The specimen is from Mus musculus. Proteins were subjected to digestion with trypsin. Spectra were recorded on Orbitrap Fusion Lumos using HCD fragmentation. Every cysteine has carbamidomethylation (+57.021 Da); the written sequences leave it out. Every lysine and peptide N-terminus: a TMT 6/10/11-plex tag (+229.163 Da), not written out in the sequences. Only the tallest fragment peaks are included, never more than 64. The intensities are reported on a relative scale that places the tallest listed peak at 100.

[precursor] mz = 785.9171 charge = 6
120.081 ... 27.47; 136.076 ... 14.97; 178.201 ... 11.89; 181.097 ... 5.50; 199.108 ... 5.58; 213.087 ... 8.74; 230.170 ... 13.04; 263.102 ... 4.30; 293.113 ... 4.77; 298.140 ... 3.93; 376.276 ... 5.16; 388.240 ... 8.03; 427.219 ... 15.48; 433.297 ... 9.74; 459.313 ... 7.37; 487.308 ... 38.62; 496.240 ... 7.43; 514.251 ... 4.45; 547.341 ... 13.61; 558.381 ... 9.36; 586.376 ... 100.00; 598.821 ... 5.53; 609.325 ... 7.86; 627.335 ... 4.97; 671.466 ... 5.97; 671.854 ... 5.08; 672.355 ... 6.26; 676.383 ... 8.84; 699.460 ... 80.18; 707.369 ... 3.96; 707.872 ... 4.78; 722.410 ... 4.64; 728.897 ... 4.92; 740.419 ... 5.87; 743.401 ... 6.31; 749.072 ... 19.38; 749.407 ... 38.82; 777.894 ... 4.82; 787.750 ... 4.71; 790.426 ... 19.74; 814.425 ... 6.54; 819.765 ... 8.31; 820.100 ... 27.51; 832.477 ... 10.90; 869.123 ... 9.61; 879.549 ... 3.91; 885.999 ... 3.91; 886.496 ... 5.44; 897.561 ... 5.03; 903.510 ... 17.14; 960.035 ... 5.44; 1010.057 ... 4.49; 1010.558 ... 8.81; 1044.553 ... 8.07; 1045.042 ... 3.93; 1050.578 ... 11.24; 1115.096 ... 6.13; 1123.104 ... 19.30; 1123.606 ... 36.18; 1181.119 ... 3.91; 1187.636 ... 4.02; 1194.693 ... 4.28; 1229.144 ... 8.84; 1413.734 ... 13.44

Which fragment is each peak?
120.08 (imm(F)), 136.08 (imm(Y)), 181.10 (internal PT-H2O), 199.11 (internal PT), 213.09 (internal PD), 230.17 (whole tag), 263.10 (internal FD), 293.11 (internal YE), 376.28 (y1), 388.24 (b2), 427.22 (internal PTLD), 433.30 (y2), 459.31 (a3), 487.31 (b3), 514.25 (internal PTLDS), 547.34 (y3), 558.38 (a4), 586.38 (b4), 627.34 (internal PTLDSL), 671.47 (a5), 676.38 (y4), 699.46 (b5), 707.37 (y10++), 707.87 (y10++ isotope), 749.07 (y15+++), 749.41 (y15+++ isotope), 790.43 (y5), 819.77 (y17+++), 832.48 (internal PETFK), 879.55 (b7-H2O), 886.00 (y11++), 886.50 (y11++ isotope), 897.56 (b7), 903.51 (y6), 1010.06 (y13++), 1010.56 (y13++ isotope), 1050.58 (y7), 1123.10 (y15++), 1123.61 (y15++ isotope), 1187.64 (y8), 1194.69 (b10-H2O), 1229.14 (y17++), 1413.73 (y10)

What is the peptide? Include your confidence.
GTVVIPTLDSLLFDNYEFPDPETFKPEHFLNENGK [99%]

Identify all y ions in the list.
y1, y2, y3, y4, y5, y6, y7, y8, y10, y11, y13, y15 and y17.